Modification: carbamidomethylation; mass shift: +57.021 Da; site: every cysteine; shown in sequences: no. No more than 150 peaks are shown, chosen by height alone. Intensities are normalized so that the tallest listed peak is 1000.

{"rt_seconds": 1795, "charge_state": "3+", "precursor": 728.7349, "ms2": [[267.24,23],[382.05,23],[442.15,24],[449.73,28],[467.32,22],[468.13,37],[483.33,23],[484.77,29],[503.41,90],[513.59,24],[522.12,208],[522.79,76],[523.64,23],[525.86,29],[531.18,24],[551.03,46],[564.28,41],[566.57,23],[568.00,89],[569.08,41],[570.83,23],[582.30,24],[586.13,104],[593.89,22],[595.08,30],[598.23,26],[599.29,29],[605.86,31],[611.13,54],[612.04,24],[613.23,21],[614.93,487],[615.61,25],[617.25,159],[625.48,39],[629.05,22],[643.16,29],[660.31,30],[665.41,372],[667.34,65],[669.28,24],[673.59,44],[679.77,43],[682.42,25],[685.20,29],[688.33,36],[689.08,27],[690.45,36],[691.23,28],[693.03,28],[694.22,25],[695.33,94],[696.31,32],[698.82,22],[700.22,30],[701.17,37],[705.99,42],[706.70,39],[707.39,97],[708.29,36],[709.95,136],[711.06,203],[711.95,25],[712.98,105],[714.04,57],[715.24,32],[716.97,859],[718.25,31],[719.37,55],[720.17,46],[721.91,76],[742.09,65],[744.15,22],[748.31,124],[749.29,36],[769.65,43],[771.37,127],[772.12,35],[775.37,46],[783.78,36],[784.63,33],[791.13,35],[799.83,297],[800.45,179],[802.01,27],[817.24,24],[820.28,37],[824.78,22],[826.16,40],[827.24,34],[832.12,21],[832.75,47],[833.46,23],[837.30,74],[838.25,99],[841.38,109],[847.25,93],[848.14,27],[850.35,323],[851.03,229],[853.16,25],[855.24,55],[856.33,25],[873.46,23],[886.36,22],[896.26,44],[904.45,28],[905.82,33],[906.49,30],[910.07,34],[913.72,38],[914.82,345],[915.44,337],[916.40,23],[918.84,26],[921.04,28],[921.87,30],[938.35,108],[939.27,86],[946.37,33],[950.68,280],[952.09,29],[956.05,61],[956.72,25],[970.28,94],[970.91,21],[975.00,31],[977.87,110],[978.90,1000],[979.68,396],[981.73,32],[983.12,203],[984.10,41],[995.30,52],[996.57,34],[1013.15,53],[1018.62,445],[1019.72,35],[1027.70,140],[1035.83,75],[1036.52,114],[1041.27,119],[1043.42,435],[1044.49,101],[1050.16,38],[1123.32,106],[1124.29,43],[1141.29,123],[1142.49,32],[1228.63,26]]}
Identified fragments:
m/z 503.41: y5
m/z 617.25: y6
m/z 748.31: y7
m/z 847.25: y8
m/z 946.37: y9
m/z 1043.42: y10
m/z 522.12: y10²⁺
m/z 1228.63: y12
m/z 614.93: y12²⁺
m/z 665.41: y13²⁺
m/z 771.37: y15²⁺
m/z 799.83: y16²⁺
m/z 850.35: y17²⁺
m/z 914.82: y18²⁺
m/z 950.68: y19²⁺
m/z 978.90: y20²⁺
m/z 1036.52: y21²⁺
m/z 586.13: b6
m/z 643.16: b7
m/z 712.98: y14-H2O²⁺
m/z 838.25: b9-NH3
m/z 938.35: b10-H2O
m/z 709.95: b15-H2O²⁺
m/z 841.38: b17²⁺ or y17-H2O²⁺
m/z 970.28: b20²⁺ or y20-H2O²⁺
m/z 749.29: y7 iso1
m/z 848.14: y8 iso1
m/z 1044.49: y10 iso1
Interpretation: LNGAETGVLTGKPVVMNGSLAR
How sure: 99%
PTMs: none
Formula: C93H162N28O30S
Precursor error: +4.4 ppm
Intensity explained: 42%
Species: Trichococcus patagoniensis
Order not fixed by the main ion series: V8-L9, G11-K12, G18-R22

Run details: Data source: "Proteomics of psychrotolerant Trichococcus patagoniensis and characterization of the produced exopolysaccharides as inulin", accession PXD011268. Source species: Trichococcus patagoniensis. The study examines cold adaptation in the psychrotolerant bacterium Trichococcus patagoniensis, which grows best at 30 °C but can grow below 0 °C and produces exopolysaccharide in the cold. Proteomes of cells grown at 0 °C and 30 °C were compared in quadruplicate cultures. Each sample was split into 4 gel slices, and the exopolysaccharide was characterised. Conditions of this sample: strain: DSM 18806T; material: cells; treatment: growth at 0 °C; extract: French press lysate, in-gel tryptic digest; fraction: gel slice c. Enzyme used for proteolysis: trypsin. Setup: LTQ Orbitrap, CID. Fragments were measured at unit resolution, so match them within 0.5 m/z.